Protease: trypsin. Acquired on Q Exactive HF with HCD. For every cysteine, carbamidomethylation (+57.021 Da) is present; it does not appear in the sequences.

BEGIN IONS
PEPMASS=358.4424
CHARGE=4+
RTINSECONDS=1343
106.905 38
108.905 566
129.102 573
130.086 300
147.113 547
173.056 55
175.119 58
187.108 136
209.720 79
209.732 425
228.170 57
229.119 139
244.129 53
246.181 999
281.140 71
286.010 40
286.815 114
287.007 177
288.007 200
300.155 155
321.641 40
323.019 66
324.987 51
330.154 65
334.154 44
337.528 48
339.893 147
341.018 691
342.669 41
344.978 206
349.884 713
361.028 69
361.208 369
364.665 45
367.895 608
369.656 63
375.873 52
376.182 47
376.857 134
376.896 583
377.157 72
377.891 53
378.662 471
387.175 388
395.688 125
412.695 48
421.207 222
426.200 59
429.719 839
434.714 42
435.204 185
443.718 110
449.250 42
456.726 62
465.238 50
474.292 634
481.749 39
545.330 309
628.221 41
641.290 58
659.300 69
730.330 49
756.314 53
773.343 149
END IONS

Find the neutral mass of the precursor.
The m/z less the proton mass (1.00728), all multiplied by 4, is 1429.740 Da.

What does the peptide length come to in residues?
13 amino acid residues.

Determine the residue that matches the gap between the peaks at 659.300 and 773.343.
A gap of 114.043 fits asparagine (N), residue mass 114.043.

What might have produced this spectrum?
KDDKGN[Deamidated]NIALDVK
How sure: probable
Alternatives: KDDKGNN[Deamidated]IALDVK - outside chance
Localization is not certain.

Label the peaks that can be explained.
246.181 y_2, 474.292 y_4, 129.102 y_1-18, 147.113 y_1, 378.662 b_7-17^2+, 387.175 b_7^2+, 361.208 y_3, 545.330 y_5, 130.086 y_1-17, 435.204 b_8-17^2+, 300.155 internal ALD, 773.343 b_7, 443.718 b_8^2+, 659.300 b_6, 330.154 b_6^2+, 641.290 b_6-18, 228.170 y_2-18, 244.129 b_2, 756.314 b_7-17, 434.714 b_8-18^2+, 321.641 b_6-17^2+

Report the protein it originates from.
Co-chaperonin GroES (groES, Q0KDR8), residues 48 to 60.

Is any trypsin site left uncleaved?
missed=2; after K1 and K4.

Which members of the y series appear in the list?
y1, y2, y3, y4 and y5.

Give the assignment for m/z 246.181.
The annotation at m/z 246.181 is y_2, which stands for the last 2 residues (VK), charge 1+.